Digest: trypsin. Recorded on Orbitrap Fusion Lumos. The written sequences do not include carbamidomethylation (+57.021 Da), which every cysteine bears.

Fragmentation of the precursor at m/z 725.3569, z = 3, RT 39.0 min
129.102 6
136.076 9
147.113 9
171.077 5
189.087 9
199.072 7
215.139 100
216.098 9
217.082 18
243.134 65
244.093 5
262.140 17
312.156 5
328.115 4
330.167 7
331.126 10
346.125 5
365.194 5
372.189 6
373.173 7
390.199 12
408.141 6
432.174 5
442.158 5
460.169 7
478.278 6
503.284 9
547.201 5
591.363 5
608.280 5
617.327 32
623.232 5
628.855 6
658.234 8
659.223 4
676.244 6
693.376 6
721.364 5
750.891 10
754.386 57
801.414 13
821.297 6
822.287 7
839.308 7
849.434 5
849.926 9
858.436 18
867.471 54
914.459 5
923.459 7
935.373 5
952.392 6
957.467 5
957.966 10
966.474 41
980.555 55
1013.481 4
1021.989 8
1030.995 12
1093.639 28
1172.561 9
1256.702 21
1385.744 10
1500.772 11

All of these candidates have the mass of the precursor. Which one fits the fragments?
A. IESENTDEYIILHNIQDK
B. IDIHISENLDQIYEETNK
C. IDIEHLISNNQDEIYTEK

Which one? A, IESENTDEYIILHNIQDK. b and y ion matches: 21 for A, 3 for B and 2 for C.

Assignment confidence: 99%
Assignments: [(147.11, "y1"), (262.14, "y2"), (390.20, "y3"), (503.28, "y4"), (617.33, "y5"), (754.39, "y6"), (867.47, "y7"), (980.56, "y8"), (1093.64, "y9"), (1256.70, "y10"), (628.86, "y10++"), (1385.74, "y11"), (693.38, "y11++"), (1500.77, "y12"), (750.89, "y12++"), (801.41, "y13++"), (858.44, "y14++"), (966.47, "y16++"), (1031.00, "y17++"), (243.13, "b2"), (330.17, "b3"), (129.10, "y1-H2O"), (372.19, "y3-H2O"), (373.17, "y3-NH3"), (849.43, "y14-H2O++"), (849.93, "y14-NH3++"), (957.47, "y16-H2O++"), (957.97, "y16-NH3++"), (1021.99, "y17-H2O++"), (312.16, "b3-H2O"), (215.14, "a2"), (189.09, "int ES-CO"), (199.07, "int ES-H2O"), (216.10, "int NT"), (217.08, "int ES"), (244.09, "int EN"), (328.12, "int ESE-H2O"), (331.13, "int SEN"), (346.13, "int ESE"), (365.19, "int LHN"), (408.14, "int DEY"), (432.17, "int SENT"), (460.17, "int ESEN"), (478.28, "int ILHN"), (136.08, "imm Y")]